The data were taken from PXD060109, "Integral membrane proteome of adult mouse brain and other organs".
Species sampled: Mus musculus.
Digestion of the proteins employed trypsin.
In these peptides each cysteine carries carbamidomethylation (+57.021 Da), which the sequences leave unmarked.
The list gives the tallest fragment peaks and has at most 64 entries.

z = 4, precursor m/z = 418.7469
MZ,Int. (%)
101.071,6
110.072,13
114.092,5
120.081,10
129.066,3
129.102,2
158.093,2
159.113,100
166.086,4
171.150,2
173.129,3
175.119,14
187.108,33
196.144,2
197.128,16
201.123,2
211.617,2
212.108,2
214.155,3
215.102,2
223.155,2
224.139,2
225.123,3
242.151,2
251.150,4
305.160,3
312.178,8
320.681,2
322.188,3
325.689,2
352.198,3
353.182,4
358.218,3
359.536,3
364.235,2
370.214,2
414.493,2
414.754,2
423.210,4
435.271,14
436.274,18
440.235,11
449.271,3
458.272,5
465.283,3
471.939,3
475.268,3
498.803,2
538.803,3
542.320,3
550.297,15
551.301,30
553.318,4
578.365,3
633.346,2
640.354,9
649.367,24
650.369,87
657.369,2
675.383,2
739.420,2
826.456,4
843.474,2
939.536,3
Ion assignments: 101.071: a1, 110.072: imm. H, 158.093: y1-NH3, 175.119: y1, 212.108: y3-NH3²⁺, 214.155: a2, 224.139: b2-H2O, 225.123: b2-NH3, 242.151: b2, 312.178: y2, 320.681: y5²⁺, 352.198: b3-H2O, 353.182: b3-NH3, 358.218: b6-H2O²⁺, 359.536: y9³⁺, 364.235: internal-LLH, 414.493: parent-NH3⁴⁺, 414.754: b7-H2O²⁺, 423.210: y3-NH3, 440.235: y3, 458.272: b8-H2O²⁺, 465.283: b4-H2O, 538.803: y9²⁺, 553.318: y4, 578.365: b5-H2O, 640.354: y5, 739.420: y6, 826.456: y7, 939.536: y8
Best candidate: QLQLLHLSVSLQHR
ID confidence: 99%
PTMs: none | Monoisotopic mass: 1670.9580 Da | Share of listed intensity explained: 24% | Observed mass: 1670.958 Da